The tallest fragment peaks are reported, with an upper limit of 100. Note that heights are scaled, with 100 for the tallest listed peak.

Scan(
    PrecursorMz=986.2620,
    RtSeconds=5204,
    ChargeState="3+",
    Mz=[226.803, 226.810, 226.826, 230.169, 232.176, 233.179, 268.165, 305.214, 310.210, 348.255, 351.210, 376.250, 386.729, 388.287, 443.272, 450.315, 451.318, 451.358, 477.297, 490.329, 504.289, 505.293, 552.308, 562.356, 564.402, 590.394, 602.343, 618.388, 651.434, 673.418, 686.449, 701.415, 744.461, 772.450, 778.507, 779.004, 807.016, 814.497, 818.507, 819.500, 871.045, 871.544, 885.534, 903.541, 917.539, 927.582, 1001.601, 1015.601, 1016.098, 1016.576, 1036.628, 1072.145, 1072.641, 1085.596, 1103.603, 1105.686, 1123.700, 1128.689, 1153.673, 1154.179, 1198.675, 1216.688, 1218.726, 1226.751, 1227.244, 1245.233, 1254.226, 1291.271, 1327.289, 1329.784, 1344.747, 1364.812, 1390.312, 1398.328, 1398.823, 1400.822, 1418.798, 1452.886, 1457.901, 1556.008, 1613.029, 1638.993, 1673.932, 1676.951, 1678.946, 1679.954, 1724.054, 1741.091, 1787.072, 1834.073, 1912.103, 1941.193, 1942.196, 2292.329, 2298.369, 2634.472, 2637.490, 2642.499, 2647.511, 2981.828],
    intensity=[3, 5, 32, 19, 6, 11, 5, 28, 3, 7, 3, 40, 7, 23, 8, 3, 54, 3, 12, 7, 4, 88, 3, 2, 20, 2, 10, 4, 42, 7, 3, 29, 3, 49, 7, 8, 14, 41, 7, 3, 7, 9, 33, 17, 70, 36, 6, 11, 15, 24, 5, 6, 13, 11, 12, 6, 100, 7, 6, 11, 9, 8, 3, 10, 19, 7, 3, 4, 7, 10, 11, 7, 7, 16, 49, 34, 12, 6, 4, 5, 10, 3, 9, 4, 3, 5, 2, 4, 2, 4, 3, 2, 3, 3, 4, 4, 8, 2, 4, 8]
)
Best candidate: (tmtpro)-AEPVALMSLQGK(tmtpro)PVLYSLK(tmtpro) (0.99)
PTMs: a TMTpro tag on the N-terminus, a TMTpro tag on K12 and a TMTpro tag on K19
Calculated monoisotopic mass: 2955.7653 Da
Explained intensity: 71%
Bond coverage: 17 of 18
From protein: D-alanine--D-alanine ligase (ddl, Q6MQ94)
Observed mass: 2955.764 Da
Assigned peaks: 268.165: int. PVA; 305.214: tag ion; 310.210: int. PVL; 348.255: a1; 376.250: b1; 451.318: y1; 477.297: a2; 490.329: int. GK(tmtpro); 505.293: b2; 562.356: y7++; 564.402: y2; 602.343: b3; 618.388: int. QGK(tmtpro); 651.434: y3; 673.418: a4; 686.449: int. GK(tmtpro)PV; 701.415: b4; 744.461: a5; 772.450: b5; 778.507: y8++; 779.004: y8++ M+1; 807.016: y9++; 814.497: y4; 871.045: y10++; 871.544: y10++ M+1; 885.534: b6; 917.539: b12++; 927.582: y5; 1015.601: b14++; 1016.098: b14++ M+1; 1016.576: b7; 1036.628: y13++; 1072.145: b15++; 1072.641: b15++ M+1; 1085.596: b8-H2O; 1103.603: b8; 1105.686: y7-H2O; 1123.700: y7; 1128.689: y15++; 1153.673: b16++; 1154.179: b16++ M+1; 1198.675: b9-H2O; 1216.688: b9; 1226.751: y17++; 1227.244: y17++ M+1; 1291.271: y18++; 1344.747: b10; 1556.008: y8; 1613.029: y9; 1724.054: y10-NH3; 1741.091: y10; 1834.073: b12; 1941.193: y12; 1942.196: y12 M+1

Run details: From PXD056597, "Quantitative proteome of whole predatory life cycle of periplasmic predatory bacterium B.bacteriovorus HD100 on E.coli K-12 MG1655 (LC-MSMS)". Taxon: Bdellovibrio bacteriovorus HD100. The sample: strain: HD100 and K-12 MG1655; material: cell pellet; genotype: wild type; medium: Ca/HEPES buffer. Proteins were proteolysed with trypsin. Instrument used: Orbitrap Fusion Lumos.